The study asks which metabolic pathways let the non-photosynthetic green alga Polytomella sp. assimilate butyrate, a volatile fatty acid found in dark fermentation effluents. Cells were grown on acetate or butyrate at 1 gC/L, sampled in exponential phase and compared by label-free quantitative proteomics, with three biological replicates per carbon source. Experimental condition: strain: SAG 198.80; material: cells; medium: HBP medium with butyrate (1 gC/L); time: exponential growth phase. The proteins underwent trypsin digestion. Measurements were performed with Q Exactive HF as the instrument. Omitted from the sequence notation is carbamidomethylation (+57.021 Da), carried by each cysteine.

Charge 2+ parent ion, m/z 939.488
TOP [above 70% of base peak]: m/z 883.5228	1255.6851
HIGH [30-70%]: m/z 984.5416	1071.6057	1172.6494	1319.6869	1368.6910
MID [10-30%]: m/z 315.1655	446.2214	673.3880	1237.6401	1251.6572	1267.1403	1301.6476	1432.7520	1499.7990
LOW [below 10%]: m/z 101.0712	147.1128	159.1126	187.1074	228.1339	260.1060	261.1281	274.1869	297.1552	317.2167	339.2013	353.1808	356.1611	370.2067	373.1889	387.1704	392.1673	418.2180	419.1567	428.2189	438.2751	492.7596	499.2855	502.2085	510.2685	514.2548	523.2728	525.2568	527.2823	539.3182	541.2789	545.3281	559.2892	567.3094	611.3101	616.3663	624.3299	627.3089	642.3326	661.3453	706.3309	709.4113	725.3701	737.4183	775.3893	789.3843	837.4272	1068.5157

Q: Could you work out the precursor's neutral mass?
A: 1876.961 Da, which is the difference m/z − 1.00728 multiplied by 2.

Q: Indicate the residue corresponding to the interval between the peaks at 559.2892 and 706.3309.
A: The step is 147.0417; methionine (M) with oxidation has residue mass 147.0354 and matches it.

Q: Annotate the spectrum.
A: y1 147.1128, y3 317.2167, y5 545.3281, y6 616.3663, y7 673.3880, y9 883.5228, y11 1071.6057, y12 1172.6494, y13 1319.6869, b2 187.1074, b3 315.1655, b5 559.2892, b6 706.3309, y13-CH4SO 1255.6851, y16-H2O 2+ 837.4272, b3-H2O 297.1552, b5-H2O 541.2789, a2 159.1126, internal VQ 228.1339, internal QM 260.1060, internal IM(ox) 261.1281, internal PIGA 339.2013, internal QMI 373.1889, internal MIM(ox) 392.1673, internal PIGAVE 567.3094, immonium Q 101.0712

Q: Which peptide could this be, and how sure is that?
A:
#1 SVQMIM(ox)TSTPIGAVEGLK [99%]

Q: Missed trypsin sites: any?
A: Missed sites: 0.

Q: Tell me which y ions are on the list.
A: y1, y3, y5, y6, y7, y9, y11, y12 and y13.